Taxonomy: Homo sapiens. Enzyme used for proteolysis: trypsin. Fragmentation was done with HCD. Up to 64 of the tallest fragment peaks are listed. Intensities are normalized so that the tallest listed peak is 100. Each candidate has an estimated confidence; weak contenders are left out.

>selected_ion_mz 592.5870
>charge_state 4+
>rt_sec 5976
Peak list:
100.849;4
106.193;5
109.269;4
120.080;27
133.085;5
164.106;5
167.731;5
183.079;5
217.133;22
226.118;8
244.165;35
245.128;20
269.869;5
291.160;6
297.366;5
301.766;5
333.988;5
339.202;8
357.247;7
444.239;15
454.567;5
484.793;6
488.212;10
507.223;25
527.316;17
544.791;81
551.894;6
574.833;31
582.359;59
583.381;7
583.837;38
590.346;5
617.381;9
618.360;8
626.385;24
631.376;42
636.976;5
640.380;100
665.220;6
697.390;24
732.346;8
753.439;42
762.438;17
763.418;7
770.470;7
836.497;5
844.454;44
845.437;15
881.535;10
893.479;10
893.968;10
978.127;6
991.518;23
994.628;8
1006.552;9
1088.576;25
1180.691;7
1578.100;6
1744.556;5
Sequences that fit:
1) GRVMPVLKSPTIPFFDPQIPK, probability 99%
PTMs: none
Calculated monoisotopic mass: 2366.3184 Da
Precursor mass error: +0.2 ppm
Intensity explained: 75%
Bond coverage: 12 of 20
Source protein: Beta-casein (CSN2, P05814)
Residues: 112-132
Species: Homo sapiens
Peak identities:
244.165	y2
357.247	y3
582.359	y5
697.390	y6
844.454	y7
991.518	y8
1088.576	y9
544.791	y9²⁺
444.239	b4
753.439	b7
881.535	b8
484.793	b9²⁺
583.837	b11²⁺
640.380	b12²⁺
762.438	b14²⁺
893.479	b16²⁺
574.833	b11-H2O²⁺
631.376	b12-H2O²⁺
217.133	internal PF-CO
226.118	internal PQ
245.128	internal PF
339.202	internal PQI
488.212	internal FDPQ
507.223	internal PFFD
120.080	F immonium